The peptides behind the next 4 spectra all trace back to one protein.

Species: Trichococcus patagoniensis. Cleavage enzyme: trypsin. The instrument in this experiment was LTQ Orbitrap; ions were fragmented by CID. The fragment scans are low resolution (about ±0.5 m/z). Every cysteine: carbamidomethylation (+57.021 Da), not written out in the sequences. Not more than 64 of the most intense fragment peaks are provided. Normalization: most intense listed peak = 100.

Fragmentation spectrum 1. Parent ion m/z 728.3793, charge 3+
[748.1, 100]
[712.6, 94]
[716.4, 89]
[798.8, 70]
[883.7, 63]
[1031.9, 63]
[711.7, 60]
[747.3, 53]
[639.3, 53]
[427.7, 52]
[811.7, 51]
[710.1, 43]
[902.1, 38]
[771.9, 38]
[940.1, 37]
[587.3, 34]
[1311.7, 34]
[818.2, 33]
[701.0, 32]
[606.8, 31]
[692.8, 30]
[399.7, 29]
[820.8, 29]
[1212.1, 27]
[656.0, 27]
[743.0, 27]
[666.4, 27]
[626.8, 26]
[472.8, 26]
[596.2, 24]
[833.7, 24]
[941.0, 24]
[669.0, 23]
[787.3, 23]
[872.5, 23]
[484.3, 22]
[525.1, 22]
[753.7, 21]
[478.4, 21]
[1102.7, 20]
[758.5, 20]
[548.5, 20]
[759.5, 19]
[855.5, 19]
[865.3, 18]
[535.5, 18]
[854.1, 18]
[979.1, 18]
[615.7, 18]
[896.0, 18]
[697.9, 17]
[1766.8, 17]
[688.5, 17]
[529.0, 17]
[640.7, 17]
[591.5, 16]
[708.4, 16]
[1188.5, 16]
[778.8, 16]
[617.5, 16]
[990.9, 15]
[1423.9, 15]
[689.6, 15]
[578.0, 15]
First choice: FTLYAM[Oxidation]PDQEVLATGIIER [near certain, 99%]
Assigned peaks: y(5) (587.3) | y(6) (688.5) | y(8) (872.5) | b(4) (525.1) | b(5) (596.2) | b(10)++ (606.8) | b(11) (1311.7) | b(12)++ (712.6) | b(13)++ (748.1) | b(14)++ (798.8) | b(16) (1766.8) | b(16)++ (883.7) | y(8)-NH3 (855.5)

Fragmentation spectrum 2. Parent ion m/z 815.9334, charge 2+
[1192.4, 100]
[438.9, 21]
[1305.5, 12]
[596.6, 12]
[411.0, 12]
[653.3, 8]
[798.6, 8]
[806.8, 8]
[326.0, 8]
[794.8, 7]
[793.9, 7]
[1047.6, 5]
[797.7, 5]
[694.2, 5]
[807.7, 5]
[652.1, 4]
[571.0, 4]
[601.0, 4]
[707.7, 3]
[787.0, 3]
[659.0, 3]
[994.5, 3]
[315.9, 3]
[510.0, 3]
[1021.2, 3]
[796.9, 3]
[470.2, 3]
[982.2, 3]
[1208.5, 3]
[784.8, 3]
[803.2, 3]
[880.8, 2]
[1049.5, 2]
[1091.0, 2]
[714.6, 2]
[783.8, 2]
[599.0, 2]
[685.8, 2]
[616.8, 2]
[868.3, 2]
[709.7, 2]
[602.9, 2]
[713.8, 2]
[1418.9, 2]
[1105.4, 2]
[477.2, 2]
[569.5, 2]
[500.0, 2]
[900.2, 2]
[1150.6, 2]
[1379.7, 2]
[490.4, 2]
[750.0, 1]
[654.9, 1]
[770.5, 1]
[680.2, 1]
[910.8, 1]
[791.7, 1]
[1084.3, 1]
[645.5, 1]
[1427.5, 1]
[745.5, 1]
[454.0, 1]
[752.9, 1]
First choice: VLLIPTDEEMMIAR [near certain, 99%]
Assigned peaks: y(8) (994.5) | y(10) (1192.4) | y(10)++ (596.6) | y(11) (1305.5) | y(11)++ (653.3) | b(3) (326.0) | b(4) (438.9) | a(4) (411.0) | precursor-H2O++ (806.8)

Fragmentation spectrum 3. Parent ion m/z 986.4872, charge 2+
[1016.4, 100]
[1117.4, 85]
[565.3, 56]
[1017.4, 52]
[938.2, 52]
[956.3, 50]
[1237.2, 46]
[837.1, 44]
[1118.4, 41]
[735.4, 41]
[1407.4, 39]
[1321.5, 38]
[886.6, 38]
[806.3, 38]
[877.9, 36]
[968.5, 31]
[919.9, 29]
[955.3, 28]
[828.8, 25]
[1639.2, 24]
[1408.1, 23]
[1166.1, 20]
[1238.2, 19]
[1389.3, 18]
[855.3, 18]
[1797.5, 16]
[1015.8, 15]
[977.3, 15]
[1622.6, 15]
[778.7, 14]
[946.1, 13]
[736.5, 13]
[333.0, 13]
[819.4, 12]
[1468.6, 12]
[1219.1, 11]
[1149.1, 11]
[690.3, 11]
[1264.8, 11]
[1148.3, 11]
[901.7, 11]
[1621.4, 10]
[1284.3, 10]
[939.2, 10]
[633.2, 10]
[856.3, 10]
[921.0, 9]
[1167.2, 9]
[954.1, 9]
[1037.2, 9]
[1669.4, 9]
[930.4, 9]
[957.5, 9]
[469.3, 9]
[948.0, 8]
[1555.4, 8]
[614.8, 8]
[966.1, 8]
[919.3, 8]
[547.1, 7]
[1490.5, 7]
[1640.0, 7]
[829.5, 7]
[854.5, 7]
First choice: SIDTSM[Oxidation]GFTPLAGITMGTR [near certain, 99%]
Assigned peaks: y(3) (333.0) | y(5) (565.3) | y(7) (735.4) | y(8) (806.3) | y(9) (919.3) | y(10) (1016.4) | y(11) (1117.4) | y(12) (1264.8) | y(13) (1321.5) | y(14) (1468.6) | y(15)++ (778.7) | y(16)++ (828.8) | y(17)++ (886.6) | b(8) (855.3) | b(9) (956.3) | b(12) (1237.2) | b(14) (1407.4) | b(18) (1797.5) | y(5)-H2O (547.1) | b(6)-H2O (633.2) | b(7)-H2O (690.3) | b(8)-H2O (837.1) | b(9)-H2O (938.2) | b(11)-H2O (1148.3) | b(15)-H2O (1490.5) | precursor-H2O++ (977.3) | y(7) isotope (736.5) | b(8) isotope (856.3) | b(9)-H2O isotope (939.2) | y(10) isotope (1017.4) | y(11) isotope (1118.4) | b(12) isotope (1238.2)

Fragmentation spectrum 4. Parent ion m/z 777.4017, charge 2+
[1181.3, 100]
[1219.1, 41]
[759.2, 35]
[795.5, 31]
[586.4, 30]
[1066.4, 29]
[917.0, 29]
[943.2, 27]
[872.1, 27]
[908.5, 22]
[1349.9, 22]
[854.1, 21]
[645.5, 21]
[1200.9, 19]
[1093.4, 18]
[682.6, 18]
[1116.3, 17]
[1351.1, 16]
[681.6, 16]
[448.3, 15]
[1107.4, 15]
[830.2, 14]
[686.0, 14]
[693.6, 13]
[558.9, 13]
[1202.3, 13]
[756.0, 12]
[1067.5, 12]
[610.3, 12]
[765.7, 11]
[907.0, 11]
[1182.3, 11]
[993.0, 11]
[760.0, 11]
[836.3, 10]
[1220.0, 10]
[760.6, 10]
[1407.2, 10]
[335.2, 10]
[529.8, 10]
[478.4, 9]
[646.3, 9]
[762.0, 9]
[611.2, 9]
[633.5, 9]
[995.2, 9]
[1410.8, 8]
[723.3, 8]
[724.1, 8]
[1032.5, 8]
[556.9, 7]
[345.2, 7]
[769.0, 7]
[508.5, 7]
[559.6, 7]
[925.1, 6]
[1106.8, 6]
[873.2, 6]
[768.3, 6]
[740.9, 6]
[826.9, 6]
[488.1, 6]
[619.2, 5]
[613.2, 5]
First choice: SGDIDASLIAYLMGK [near certain, 99%]
Assigned peaks: y(3) (335.2) | y(4) (448.3) | y(7) (795.5) | y(8) (908.5) | y(9) (995.2) | y(10) (1066.4) | y(11) (1181.3) | b(5) (488.1) | b(6) (558.9) | b(8) (759.2) | b(9) (872.1) | b(10) (943.2) | b(9)-H2O (854.1) | b(10)-H2O (925.1) | a(4) (345.2) | precursor-H2O++ (768.3) | b(9) isotope (873.2) | y(10) isotope (1067.5) | y(11) isotope (1182.3)

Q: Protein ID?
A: Acetate kinase (ackA, A0A2T5IR71).

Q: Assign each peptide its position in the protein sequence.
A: FTLYAMPDQEVLATGIIER (16-34), SIDTSMGFTPLAGITMGTR (222-240), SGDIDASLIAYLMGK (241-255), VLLIPTDEEMMIAR (377-390).

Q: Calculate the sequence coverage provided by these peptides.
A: They cover 67 of 396 residues (17%).